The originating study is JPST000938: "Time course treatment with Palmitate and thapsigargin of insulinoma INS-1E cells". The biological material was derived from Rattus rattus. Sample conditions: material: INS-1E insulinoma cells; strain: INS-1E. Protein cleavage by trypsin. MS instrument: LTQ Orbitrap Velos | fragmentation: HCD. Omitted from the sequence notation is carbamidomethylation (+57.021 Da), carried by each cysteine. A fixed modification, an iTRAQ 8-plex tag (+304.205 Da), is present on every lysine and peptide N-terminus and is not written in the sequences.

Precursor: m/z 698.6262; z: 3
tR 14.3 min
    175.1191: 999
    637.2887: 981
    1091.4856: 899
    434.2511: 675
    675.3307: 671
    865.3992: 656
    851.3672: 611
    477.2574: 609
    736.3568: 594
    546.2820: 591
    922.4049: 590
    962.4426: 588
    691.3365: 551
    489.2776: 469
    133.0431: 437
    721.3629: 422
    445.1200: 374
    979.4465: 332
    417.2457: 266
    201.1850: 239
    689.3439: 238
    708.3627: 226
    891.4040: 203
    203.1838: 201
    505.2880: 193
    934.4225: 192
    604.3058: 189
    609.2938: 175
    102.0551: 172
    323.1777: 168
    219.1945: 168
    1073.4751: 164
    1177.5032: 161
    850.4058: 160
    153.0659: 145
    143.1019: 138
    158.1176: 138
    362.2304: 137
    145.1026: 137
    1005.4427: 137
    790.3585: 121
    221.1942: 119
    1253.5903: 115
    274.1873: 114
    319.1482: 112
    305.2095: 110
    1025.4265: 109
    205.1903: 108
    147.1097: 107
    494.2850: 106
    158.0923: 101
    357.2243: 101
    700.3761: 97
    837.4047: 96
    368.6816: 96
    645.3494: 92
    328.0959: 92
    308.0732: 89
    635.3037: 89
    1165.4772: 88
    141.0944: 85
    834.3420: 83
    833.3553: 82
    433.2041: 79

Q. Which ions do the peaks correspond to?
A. E immonium 102.0551, C(cam) immonium 133.0431, y1-NH3 158.0923, y1 175.1191, y2 274.1873, intact tag 305.2095, int. CM[Oxidation] 308.0732, y3-H2O 357.2243, b1 362.2304, b2 477.2574, y4 489.2776, y5 604.3058, a3 609.2938, b3 637.2887, y6 691.3365, a4 708.3627, b4 736.3568, y7-H2O 833.3553, y7-NH3 834.3420, a5 837.4047, y7 851.3672, b5 865.3992, y8 922.4049, y9-CH4SO 1005.4427, b6 1025.4265, y10-CH4SO 1165.4772

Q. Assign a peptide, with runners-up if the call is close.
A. GDCVECM[Oxidation]ACSDNTVR
Conf.: very high, 99%

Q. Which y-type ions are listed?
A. y1, y2, y4, y5, y6, y7 and y8.

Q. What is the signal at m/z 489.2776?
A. m/z 489.2776 is y4: the last 4 residues (NTVR), charge 1+.

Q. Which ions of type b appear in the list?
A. b1, b2, b3, b4, b5 and b6.